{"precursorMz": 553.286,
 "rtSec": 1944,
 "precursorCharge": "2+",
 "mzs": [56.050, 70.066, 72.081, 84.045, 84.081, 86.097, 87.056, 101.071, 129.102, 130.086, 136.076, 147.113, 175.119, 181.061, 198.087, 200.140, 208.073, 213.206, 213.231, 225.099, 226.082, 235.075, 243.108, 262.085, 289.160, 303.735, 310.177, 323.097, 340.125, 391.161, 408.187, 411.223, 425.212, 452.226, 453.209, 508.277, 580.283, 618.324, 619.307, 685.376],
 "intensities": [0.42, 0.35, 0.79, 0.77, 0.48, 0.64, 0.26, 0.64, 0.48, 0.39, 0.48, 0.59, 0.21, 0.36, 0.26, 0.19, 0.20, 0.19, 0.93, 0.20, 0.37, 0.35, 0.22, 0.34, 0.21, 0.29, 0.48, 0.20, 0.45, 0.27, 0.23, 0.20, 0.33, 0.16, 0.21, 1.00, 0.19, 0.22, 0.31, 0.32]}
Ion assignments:
- y1, 147.11
- y2, 310.18
- y3, 411.22
- y4, 508.28
- b2, 243.11
- y1-18, 129.10
- y1-17, 130.09
- y5-18, 618.32
- y5-17, 619.31
- b2-18, 225.10
- b2-17, 226.08
- b3-17, 340.13
- b4-18, 452.23
- b4-17, 453.21
- b5-18, 580.28
- a1, 101.07
- Imm-P, 70.07
- Imm-Q-17, 84.05
- Imm-K-17, 84.08
- Imm-L/I, 86.10
- Imm-N, 87.06
- Imm-Y, 136.08
What it could be:
* QNNIQPTYK: 99%
Modified residues: none | Monoisotopic mass: 1104.5564 Da | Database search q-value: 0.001 | Precursor neutral mass: 1104.557 Da | Stretches of unproven order: Q1-N2, N3-Q5

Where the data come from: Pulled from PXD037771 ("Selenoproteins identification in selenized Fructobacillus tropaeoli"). Organism(s): Fructobacillus tropaeoli. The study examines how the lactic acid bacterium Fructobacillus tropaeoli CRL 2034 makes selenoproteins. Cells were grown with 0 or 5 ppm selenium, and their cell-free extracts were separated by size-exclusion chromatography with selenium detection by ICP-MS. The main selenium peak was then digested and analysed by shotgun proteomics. Experimental condition: strain: CRL 2034; material: cell-free extract; medium: MRSf; time: 24 h growth; extract: size-exclusion chromatography selenium peak fraction, trypsin digest. The proteins were cleaved with trypsin. Note that the data were acquired on Q Exactive HF with HCD fragmentation.